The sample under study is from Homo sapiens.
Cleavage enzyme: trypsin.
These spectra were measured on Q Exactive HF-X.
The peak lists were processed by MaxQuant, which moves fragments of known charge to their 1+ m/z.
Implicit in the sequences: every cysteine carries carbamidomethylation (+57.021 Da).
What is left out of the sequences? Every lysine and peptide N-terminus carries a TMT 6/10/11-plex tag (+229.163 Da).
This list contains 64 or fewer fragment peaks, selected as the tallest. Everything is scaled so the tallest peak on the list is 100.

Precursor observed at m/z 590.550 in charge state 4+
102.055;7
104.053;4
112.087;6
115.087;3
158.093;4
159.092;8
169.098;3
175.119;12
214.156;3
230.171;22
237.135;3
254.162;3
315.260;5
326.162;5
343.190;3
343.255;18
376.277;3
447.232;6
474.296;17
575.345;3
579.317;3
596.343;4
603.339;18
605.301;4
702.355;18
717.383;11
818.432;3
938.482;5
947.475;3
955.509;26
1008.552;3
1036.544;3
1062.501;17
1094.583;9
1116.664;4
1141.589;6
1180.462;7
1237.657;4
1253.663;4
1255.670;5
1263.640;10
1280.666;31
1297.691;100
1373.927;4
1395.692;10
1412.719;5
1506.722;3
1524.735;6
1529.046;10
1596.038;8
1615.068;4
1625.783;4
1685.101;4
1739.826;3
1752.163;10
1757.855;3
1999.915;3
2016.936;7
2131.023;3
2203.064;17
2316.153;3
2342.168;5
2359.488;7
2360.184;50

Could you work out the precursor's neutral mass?
Mass (neutral) 2358.171 Da, computed as (m/z − 1.00728) × 4.

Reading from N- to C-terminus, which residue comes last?
Arginine, symbol R.

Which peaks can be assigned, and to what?
175.119,y1
447.232,y4
605.301,y6
702.355,y7
955.509,y9
1297.691,y11
1412.719,y12
2016.936,y17
343.255,b1
474.296,b2
603.339,b3
717.383,b4
818.432,b5
947.475,b6
1062.501,b7
158.093,y1-NH3
938.482,y9-NH3
1094.583,y10-NH3
1280.666,y11-NH3
1395.692,y12-NH3
1524.735,y13-NH3
1625.783,y14-NH3
1739.826,y15-NH3
1999.915,y17-NH3
315.260,a1
575.345,a3
254.162,RP internal
343.190,WR internal
596.343,WRPR internal
102.055,E immonium
104.053,M immonium
112.087,R-NH3 immonium
159.092,W immonium
230.171,whole tag

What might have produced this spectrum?
LMENTEDWRPRPGTGQSR, 0.99

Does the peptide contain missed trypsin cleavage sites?
Missed cleavages: none.

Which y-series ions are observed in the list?
y1, y4, y6, y7, y9, y11, y12 and y17.